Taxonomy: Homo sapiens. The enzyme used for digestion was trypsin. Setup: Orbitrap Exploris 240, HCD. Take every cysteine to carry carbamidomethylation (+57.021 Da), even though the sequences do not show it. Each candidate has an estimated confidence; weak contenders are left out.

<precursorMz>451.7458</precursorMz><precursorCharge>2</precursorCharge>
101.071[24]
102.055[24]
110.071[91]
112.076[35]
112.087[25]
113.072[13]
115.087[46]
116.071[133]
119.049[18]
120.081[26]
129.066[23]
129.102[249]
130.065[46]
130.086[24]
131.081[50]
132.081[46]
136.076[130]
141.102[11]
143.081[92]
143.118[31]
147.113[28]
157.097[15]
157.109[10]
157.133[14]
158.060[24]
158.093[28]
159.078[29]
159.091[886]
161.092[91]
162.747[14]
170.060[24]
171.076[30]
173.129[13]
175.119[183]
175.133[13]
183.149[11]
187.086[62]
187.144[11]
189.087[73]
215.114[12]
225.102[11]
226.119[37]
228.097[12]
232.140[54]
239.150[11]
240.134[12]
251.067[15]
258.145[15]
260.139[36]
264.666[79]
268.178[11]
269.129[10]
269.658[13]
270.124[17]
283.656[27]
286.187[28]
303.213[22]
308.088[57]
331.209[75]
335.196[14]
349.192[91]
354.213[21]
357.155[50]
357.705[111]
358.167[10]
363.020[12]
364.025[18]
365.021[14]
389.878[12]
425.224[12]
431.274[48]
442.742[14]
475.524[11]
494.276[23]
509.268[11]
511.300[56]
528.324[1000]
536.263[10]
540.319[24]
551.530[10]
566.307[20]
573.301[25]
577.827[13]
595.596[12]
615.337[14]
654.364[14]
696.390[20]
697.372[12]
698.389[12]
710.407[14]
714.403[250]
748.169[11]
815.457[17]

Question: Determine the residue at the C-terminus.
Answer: Arginine, R.

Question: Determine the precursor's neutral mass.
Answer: The value is 901.477 Da, the product of (m/z − 1.00728) and 2.

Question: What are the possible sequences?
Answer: STWPQKR
Certainty: 99%
Other candidates: none

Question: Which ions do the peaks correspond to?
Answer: 101.071 Q immonium, 112.087 R-NH3 immonium, 157.109 y1-H2O, 158.093 y1-NH3, 159.091 W immonium, 161.092 a2, 171.076 b2-H2O, 175.119 y1, 189.087 b2, 226.119 PQ internal, 264.666 y4++, 286.187 y2-NH3, 303.213 y2, 349.192 y5-NH3++, 354.213 PQK internal, 357.155 b3-H2O, 357.705 y5++, 431.274 y3, 442.742 prec-H2O++, 511.300 y4-NH3, 528.324 y4, 697.372 y5-NH3, 714.403 y5, 815.457 y6

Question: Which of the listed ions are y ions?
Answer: y1, y2, y3, y4, y5 and y6.